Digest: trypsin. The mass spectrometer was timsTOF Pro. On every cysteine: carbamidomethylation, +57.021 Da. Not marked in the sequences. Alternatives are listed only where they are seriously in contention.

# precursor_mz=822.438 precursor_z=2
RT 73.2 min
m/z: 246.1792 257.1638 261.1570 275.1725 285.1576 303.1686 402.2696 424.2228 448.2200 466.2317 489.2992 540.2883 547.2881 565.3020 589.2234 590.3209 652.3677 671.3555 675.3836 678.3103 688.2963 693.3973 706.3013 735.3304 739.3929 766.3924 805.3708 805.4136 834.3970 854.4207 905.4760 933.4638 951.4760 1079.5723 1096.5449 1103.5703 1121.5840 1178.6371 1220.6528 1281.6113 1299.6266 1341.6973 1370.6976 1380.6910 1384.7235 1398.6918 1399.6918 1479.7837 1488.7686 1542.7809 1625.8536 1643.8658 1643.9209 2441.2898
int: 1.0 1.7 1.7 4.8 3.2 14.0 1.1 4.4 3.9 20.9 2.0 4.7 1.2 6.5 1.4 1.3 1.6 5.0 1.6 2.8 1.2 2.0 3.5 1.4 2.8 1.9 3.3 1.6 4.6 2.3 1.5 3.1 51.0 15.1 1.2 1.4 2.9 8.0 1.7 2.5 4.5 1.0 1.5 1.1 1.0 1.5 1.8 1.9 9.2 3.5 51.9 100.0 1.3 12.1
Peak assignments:
ion	m/z
y2	246.1792
y4	402.2696
y5	489.2992
y6	652.3677
y10	1121.5840
y11	1220.6528
b2	261.1570
b3	424.2228
b11	1299.6266
b12	1398.6918
y10-H2O	1103.5703
b11-H2O	1281.6113
b12-H2O	1380.6910
a12	1370.6976
parent	1643.8658
b12+i	1399.6918
Ranking:
#1 LFYVEPDKYSGVVK: good
Elemental formula: C79H118N16O22
Monoisotopic mass: 1642.8607 Da
Matched intensity: 33%
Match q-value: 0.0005
Protein: Leukocyte cell-derived chemotaxin 2 (LECT2, B5XFH0)
Residues: 107-120
Observed mass: 1642.861 Da
Residues whose order the peaks leave open: L1-F2, E5-K8, V13-K14